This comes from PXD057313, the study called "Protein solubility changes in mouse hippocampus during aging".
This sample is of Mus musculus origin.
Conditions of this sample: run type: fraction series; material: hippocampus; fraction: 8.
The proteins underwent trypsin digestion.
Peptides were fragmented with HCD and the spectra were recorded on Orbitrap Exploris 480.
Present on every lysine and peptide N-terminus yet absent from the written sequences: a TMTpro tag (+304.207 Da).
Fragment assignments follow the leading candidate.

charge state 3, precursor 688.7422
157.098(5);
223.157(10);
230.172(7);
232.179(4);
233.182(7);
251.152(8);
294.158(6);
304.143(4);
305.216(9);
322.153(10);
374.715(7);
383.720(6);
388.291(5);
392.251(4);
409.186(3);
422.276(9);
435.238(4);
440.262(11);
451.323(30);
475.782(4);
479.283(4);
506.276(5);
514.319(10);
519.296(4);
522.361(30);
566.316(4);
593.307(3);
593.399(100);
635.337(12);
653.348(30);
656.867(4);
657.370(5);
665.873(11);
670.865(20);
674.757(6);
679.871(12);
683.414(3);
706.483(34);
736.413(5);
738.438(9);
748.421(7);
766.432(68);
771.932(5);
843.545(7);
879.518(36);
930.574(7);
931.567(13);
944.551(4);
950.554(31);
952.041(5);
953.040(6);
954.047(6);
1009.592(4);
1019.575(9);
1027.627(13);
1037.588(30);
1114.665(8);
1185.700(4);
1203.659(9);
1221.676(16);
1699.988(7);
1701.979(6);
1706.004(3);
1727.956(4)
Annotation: 451.323 (y1 +K), 522.361 (y2 +A), 593.399 (y3 +A), 706.483 (y4 +I), 843.545 (y5 +H), 422.276 (y5++), 930.574 (y6 +S), 1027.627 (y7 +P), 514.319 (y7++), 1114.665 (y8 +S), 1185.700 (y9 +A), 392.251 (b1 +S), 479.283 (b2 +S), 566.316 (b3 +S), 653.348 (b4 +S), 766.432 (b5 +L), 879.518 (b6 +L), 950.554 (b7 +A), 1037.588 (b8 +S), 1221.676 (b10 +PS), 679.871 (b11++ +H), 736.413 (b12++ +I), 771.932 (b13++ +A), 635.337 (b4-H2O), 748.421 (b5-H2O), 1019.575 (b8-H2O), 1203.659 (b10-H2O), 670.865 (b11-H2O++), 738.438 (a5), 1009.592 (a8), 223.157 (int HI-CO), 251.152 (int HI), 304.143 (int PSH-H2O), 322.153 (int PSH), 409.186 (int SPSH), 435.238 (int PSHI), 506.276 (int PSHIA), 305.216 (whole tag)
Rank 1: SSSSLLASPSHIAAK
Est. probability: 99%
Monoisotopic mass: 2063.1872 Da
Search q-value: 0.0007
Protein: Extended synaptotagmin-2 (Esyt2, Q3TZZ7)
Residues whose order the peaks leave open: none